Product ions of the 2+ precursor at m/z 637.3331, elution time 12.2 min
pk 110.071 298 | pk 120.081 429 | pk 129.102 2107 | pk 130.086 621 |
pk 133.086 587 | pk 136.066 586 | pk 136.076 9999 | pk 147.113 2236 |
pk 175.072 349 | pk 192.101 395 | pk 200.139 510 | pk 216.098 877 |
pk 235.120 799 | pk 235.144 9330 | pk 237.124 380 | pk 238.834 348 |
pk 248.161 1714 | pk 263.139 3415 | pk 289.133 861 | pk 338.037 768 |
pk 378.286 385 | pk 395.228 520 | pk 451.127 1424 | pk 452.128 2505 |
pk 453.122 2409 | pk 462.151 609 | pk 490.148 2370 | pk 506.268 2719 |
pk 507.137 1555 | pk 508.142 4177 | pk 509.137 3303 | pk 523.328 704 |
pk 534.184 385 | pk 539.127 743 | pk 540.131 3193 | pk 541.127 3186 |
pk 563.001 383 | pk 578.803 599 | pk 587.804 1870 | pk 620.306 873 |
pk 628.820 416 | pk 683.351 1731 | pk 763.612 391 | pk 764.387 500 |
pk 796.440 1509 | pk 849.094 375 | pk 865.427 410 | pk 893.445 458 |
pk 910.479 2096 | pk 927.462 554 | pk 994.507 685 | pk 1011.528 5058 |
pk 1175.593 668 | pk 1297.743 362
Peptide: VYTNLC[+57.0215]KFTK [99%]
Modified residues: carbamidomethylation on C6
Bonds covered: 9 of 9
Organism: Homo sapiens
Observed mass: 1272.652 Da
Residues whose order the peaks leave open: none
Ion assignments: y_1 (147.113); y_2 (248.161); y_3 (395.228); y_4 (523.328); y_5 (683.351); y_6 (796.440); y_7 (910.479); y_8 (1011.528); y_8^2 (506.268); y_9^2 (587.804); b_2 (263.139); y_1-H2O (129.102); y_1-NH3 (130.086); y_7-NH3 (893.445); y_8-NH3 (994.507); y_9-H2O^2 (578.803); a_2 (235.144); precursor-NH3^2 (628.820); internal TN (216.098); internal C[+57.0215]K (289.133); immonium F (120.081); immonium Y (136.076)

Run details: Material from Homo sapiens was analysed. Fragmentation: HCD.